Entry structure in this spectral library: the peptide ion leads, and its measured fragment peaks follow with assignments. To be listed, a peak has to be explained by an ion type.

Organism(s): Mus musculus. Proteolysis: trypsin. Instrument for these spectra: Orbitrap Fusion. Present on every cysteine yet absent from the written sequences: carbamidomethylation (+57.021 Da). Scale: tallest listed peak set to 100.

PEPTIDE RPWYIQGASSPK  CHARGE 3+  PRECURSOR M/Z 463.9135
129.102|61 <y1-18>
130.086|18 <y1-17>
136.076|100 <immonium Y>
147.112|41 <y1>
226.154|12 <y2-18>
244.165|49 <y2>
254.162|13 <b2>
331.200|16 <y3>
418.229|16 <y4>
440.248|13 <b3>
546.289|27 <y6>
575.309|56 <a4>
603.310|81 <b4>
657.322|34 <y7-17>
674.344|15 <y7>
688.394|18 <a5>
716.389|15 <b5>
Reliability: very high, 99%

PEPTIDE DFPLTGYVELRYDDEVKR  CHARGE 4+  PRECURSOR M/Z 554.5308
120.081|31 <immonium F>
136.076|34 <immonium Y>
175.118|29 <y1>
183.149|53 <internal PL-28>
211.144|19 <internal PL>
235.107|87 <a2>
323.677|8 <y5^2+>
402.283|12 <y3>
474.583|7 <y11^3+>
489.010|13 <y16^4+>
531.325|18 <y4>
597.312|29 <y9^2+>
646.346|13 <y5>
661.842|41 <y10^2+>
711.373|59 <y11^2+>
776.362|9 <b7-18>
792.908|29 <y12^2+>
821.416|80 <y13^2+>
871.941|100 <y14^2+>
919.468|8 <y15-18^2+>
928.474|30 <y15^2+>
Reliability: very high, 99%